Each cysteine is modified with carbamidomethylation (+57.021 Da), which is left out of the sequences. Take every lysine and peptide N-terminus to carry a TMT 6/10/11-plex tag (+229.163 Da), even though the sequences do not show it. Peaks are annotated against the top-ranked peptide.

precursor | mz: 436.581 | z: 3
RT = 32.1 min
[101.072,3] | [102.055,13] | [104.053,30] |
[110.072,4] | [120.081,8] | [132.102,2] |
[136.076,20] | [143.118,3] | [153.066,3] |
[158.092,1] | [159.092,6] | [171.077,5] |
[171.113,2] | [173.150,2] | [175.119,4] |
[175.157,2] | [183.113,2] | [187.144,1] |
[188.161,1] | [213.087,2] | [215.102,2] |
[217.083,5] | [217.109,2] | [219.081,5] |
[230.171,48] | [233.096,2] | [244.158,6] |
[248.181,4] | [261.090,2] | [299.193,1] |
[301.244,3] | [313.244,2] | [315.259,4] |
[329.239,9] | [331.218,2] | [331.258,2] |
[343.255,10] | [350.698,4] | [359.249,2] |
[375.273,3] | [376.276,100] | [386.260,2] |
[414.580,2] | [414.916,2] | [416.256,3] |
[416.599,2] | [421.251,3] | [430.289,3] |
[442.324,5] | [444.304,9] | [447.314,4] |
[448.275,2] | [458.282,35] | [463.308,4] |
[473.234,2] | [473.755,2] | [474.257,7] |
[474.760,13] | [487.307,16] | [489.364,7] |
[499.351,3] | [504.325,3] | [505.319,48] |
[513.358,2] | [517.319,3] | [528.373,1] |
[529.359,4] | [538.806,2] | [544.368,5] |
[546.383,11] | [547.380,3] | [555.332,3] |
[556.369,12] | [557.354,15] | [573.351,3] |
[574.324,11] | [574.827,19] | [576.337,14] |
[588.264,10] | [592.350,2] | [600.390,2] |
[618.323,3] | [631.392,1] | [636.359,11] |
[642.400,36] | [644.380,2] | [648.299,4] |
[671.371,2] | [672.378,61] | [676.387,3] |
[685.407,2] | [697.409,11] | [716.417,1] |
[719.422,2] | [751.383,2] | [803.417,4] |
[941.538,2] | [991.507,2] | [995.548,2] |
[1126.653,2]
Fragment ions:
- 376.276: y1 +K
- 505.319: y2 +E
- 636.359: y3 +M
- 751.383: y4 +D
- 329.239: b1 +V
- 458.282: b2 +E
- 557.354: b3 +V
- 672.378: b4 +D
- 803.417: b5 +M
- 359.249: y1-NH3
- 487.307: y2-H2O
- 244.158: y2-H2O^2+
- 301.244: a1
- 430.289: a2
- 529.359: a3
- 644.380: a4
- 215.102: int. VD
- 233.096: int. ME-CO
- 261.090: int. ME
- 102.055: immonium E
- 104.053: immonium M
- 230.171: intact tag
Proposed sequence: VEVDMEK [98%]
Explained intensity: 53%
Neutral mass: 1306.721 Da
Order not shown by the fragments: none

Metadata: This one is from Rattus norvegicus. Experimental condition: material: adenohypophysis; multiplexed conditions: negative control and GnRH (gonadorelin) treated. Protein cleavage by trypsin. Fragmentation was carried out by HCD, with Q Exactive HF as the instrument.